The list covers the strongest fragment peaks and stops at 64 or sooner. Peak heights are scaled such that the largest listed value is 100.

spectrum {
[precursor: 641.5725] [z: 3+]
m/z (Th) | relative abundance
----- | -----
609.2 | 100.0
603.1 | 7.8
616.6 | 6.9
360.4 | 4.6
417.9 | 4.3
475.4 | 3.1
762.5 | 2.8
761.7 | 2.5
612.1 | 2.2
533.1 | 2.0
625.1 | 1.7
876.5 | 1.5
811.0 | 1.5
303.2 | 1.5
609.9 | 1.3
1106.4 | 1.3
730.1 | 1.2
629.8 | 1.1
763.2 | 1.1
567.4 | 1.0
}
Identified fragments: y6++ at 360.4, y8++ +DD at 475.4, y10++ +S[Phospho]D at 616.6, b10++ at 603.1, b10-H3PO4 at 1106.4, b14-H3PO4++ at 761.7, precursor-H3PO4+++ at 609.2
Suggested sequence: FRESGDS[Phospho]DDDGEDDRK
Probability: 0.90
Lower-ranked matches: FRES[Phospho]GDSDDDGEDDRK 0.05
Too few site-determining ions to place the modification firmly.
PTMs: phosphorylation on S7
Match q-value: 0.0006
Measured neutral mass: 1921.696 Da
Residues whose order the peaks leave open: F1-D6, S7-D8, G11-K16

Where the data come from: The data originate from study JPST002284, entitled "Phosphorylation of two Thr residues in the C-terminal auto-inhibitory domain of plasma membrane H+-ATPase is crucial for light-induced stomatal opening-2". The origin of the sample is Arabidopsis thaliana. Phosphoproteome analysis of Arabidopsis guard cell protoplasts from wild type and phot1-5 phot2-1 mutant, kept under red light with or without a blue light pulse. The aim is to find which H+-ATPase sites are phosphorylated in response to blue light in a phototropin-dependent way. The sample: material: guard cell protoplasts; extract: phosphopeptide enrichment (HAMMOC titania). Digestion protease: trypsin. Mass spectrometer used: LTQ Orbitrap. Fragment masses are of low resolution, good to about 0.5 m/z.